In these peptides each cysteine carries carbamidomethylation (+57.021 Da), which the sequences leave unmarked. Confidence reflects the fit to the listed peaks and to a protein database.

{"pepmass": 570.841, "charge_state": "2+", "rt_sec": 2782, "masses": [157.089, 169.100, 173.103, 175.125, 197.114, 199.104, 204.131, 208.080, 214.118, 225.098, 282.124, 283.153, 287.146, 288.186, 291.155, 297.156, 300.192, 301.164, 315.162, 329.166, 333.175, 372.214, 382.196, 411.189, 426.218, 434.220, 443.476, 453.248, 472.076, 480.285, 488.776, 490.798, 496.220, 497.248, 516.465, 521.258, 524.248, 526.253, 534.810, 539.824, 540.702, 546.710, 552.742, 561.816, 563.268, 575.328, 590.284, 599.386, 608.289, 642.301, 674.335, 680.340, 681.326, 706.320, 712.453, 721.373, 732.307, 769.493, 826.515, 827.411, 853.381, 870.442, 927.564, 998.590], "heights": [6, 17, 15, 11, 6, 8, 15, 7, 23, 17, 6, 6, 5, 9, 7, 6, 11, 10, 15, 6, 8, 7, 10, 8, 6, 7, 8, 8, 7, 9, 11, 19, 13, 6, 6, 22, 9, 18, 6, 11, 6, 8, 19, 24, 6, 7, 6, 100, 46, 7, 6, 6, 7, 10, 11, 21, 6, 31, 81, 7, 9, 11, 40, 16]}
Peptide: AAATGGLPLTLR (90%)
PTMs: none; Calculated monoisotopic mass: 1139.6663 Da; Explained intensity: 37%; Cleavages seen: 5 of 11; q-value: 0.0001; Source protein: DNA replication licensing factor MCM2 (TGME49_214970, S8ESW0); Residues: 871-882; Species: Toxoplasma gondii; Observed mass: 1139.667 Da
Peaks accounted for: b3 (214.12) | b4-18 (297.16) | b4 (315.16) | y10-18(2+) (490.80) | y5 (599.39) | y7 (769.49) | y8 (826.52) | y9 (927.56) | y10 (998.59)

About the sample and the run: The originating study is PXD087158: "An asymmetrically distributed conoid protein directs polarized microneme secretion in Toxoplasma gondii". Taxon: Toxoplasma gondii ME49. Sample details: extract: streptavidin enrichment of biotinylated proteins, in-gel tryptic digest. Protein cleavage by trypsin.